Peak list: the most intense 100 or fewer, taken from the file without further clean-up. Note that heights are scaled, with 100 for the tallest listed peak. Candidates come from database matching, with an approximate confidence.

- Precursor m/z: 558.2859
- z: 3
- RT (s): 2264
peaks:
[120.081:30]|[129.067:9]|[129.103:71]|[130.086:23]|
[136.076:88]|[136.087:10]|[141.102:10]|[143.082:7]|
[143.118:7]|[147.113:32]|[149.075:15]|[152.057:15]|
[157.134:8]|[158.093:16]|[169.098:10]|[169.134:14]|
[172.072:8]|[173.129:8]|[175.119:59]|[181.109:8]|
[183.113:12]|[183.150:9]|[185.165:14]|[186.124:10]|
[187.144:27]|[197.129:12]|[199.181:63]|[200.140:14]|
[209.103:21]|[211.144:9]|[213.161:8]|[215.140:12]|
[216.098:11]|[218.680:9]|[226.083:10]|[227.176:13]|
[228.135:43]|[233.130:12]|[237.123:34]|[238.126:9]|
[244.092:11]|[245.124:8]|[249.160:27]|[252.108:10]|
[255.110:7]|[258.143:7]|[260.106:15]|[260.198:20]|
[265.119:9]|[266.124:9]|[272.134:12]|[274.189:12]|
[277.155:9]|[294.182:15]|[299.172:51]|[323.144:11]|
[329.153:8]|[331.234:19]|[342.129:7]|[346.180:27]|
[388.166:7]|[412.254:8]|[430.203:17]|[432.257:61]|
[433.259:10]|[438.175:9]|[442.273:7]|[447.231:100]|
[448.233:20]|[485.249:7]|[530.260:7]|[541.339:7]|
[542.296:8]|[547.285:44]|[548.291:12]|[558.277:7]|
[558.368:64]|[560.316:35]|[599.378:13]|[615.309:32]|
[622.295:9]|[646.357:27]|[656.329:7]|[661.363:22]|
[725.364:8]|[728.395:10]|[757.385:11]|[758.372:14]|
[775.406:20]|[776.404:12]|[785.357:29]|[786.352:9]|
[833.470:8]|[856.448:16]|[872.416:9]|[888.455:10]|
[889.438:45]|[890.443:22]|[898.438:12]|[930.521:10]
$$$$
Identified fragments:
| m/z | ion |
|---|---|
| 447.231 | y4 |
| 136.076 | imm. Y |
| 175.119 | y1 |
| 560.316 | y5 |
| 785.357 | b7 |
| 249.160 | a2 |
| 346.180 | y3 |
| 661.363 | y6 |
| 775.406 | y7 |
| 448.233 | y4 13C |
| 430.203 | y4-NH3 |
| 158.093 | y1-NH3 |
| 758.372 | y7-NH3 |
| 898.438 | b8 |
| 272.134 | y2-NH3 |
| 776.404 | y7 13C |
| 323.144 | int(AHN) |
| 757.385 | y7-H2O |
| 438.175 | int(HNGE) |
| 277.155 | b2 |
| 329.153 | y3-NH3 |
| 485.249 | b4 |
First choice: YLAHNGEINTITGNR
Chance of being right: 99%
Competing matches: none
Mods: none | Mass error: +1.8 ppm | Share of listed intensity explained: 30% | Bonds covered: 9 of 14 | Source protein: Glutamate synthase [NADPH] large chain (gltB, B4EXM7) | Observed mass: 1671.836 Da | Order taken from the database: Y1-L2, A3-H4, N5-E7, G13-N14

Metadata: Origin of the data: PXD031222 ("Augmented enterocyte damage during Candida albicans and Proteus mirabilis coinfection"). Species in the dataset: Candida albicans and Proteus mirabilis HI4320. Proteins were subjected to digestion with trypsin. Instrument = Q Exactive HF.